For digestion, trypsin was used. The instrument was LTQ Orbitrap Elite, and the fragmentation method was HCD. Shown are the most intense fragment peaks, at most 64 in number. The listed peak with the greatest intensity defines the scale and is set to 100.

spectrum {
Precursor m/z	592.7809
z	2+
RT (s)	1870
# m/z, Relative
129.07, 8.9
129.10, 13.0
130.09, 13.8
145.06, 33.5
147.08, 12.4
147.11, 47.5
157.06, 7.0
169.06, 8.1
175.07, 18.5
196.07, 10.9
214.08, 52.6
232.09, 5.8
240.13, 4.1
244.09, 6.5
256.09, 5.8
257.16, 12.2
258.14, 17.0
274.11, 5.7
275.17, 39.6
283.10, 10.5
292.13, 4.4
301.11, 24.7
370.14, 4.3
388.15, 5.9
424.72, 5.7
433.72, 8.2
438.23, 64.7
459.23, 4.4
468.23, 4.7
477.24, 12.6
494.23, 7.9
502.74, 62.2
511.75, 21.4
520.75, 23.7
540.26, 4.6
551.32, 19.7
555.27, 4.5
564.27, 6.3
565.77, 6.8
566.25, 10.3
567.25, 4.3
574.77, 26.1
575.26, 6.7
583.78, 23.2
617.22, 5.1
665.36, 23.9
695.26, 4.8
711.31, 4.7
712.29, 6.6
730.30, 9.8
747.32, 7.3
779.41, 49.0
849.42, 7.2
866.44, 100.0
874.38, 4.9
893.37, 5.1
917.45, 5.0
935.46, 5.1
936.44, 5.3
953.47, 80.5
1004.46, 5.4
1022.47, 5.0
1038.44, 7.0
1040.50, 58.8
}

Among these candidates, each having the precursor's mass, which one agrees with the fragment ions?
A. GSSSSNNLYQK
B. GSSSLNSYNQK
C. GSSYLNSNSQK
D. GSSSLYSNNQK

It's A: GSSSSNNLYQK. Matched fragment ions of the b and y series: 17 for A, 12 for B, 10 for C and 12 for D.

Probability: 99%
Ion assignments: 866.44 y7+, 953.47 y8+, 438.23 y3+, 1040.50 y9+, 214.08 b3-H2O+, 779.41 y6+, 147.11 y1+, 275.17 y2+, 145.06 b2+, 301.11 b4-H2O+, 665.36 y5+, 520.75 y9++, 583.78 p-H2O++, 511.75 y9-H2O++, 551.32 y4+, 175.07 internal SS, 258.14 y2-NH3+, 130.09 y1-NH3+, 129.10 y1-H2O+, 477.24 y8++, 147.08 internal SS-CO, 257.16 y2-H2O+, 730.30 b8-NH3+, 433.72 y7++, 747.32 b8+, 849.42 y7-NH3+, 157.06 internal SS-H2O, 1038.44 b10+, 564.27 y10++, 388.15 b5-H2O+, 232.09 b3+, 424.72 y7-H2O++, 936.44 y8-NH3+, 893.37 b9-NH3+, 617.22 b7-NH3+, 935.46 y8-H2O+, 468.23 y8-H2O++, 555.27 y10-H2O++, 292.13 internal YQ